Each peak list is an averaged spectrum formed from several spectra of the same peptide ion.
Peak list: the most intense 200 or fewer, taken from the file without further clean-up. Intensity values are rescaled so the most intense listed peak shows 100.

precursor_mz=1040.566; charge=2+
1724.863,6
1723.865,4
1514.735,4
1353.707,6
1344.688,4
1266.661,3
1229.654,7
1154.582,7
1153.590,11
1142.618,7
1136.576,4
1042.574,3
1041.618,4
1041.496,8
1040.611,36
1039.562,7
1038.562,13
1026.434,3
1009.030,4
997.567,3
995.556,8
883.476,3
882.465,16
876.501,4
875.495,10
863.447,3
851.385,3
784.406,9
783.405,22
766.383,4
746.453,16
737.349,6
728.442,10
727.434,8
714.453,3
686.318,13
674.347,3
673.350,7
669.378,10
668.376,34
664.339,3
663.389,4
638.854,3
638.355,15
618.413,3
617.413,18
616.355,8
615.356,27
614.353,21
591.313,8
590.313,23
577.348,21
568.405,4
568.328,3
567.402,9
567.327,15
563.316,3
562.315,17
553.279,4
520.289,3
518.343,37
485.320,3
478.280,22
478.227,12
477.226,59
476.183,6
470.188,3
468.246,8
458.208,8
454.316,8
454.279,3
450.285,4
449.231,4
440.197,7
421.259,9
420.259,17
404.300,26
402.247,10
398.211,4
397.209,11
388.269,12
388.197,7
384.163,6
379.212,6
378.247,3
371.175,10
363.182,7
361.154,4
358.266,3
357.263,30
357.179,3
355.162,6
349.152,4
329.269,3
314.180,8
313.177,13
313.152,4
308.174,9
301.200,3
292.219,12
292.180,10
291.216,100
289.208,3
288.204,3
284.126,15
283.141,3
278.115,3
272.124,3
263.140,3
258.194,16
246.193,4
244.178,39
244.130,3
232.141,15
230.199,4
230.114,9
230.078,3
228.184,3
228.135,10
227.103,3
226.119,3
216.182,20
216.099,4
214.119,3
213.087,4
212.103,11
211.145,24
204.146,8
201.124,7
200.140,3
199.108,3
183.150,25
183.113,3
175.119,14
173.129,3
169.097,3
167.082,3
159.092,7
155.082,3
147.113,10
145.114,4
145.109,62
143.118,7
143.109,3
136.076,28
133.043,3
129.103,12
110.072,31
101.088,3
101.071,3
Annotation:
* 133.043 = immonium C(cam)
* 136.076 = immonium Y
* 145.109 = intact tag
* 216.182 = a1
* 244.178 = b1
* 291.216 = y1
* 292.219 = y1 isotope
* 329.269 = a2
* 357.263 = b2
* 358.266 = b2 isotope
* 361.154 = int(IC(+57.02)S)
* 371.175 = int(PIC(+57.02))
* 404.300 = y2
* 454.316 = b3
* 458.208 = int(PIC(+57.02)S)
* 476.183 = int(C(+57.02)SID)
* 518.343 = y3
* 567.402 = b4
* 568.405 = b4 isotope
* 617.413 = y4
* 618.413 = y4 isotope
* 686.318 = int(PIC(+57.02)SID)
* 727.434 = b5
* 728.442 = y5-H2O
* 746.453 = y5
* 875.495 = y6
* 876.501 = y6 isotope
* 1038.562 = y7
* 1039.562 = y7 isotope
* 1042.574 = b8
* 1153.590 = y8
* 1154.582 = y8 isotope
* 1353.707 = y10
* 1723.865 = y13
* 1724.863 = y13 isotope
Ranked matches: {"(+144.10)-VLPIC(+57.02)SIDYEEVNLK(+144.10)": "99%"}
Molecular formula: C88[13C]6H154N20[15N]2O28S | Monoisotopic mass: 2079.1166 Da | Intensity explained: 36% | Bonds covered: 13 of 14

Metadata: Material from Plasmodium falciparum was analysed. Fragmentation was done with HCD.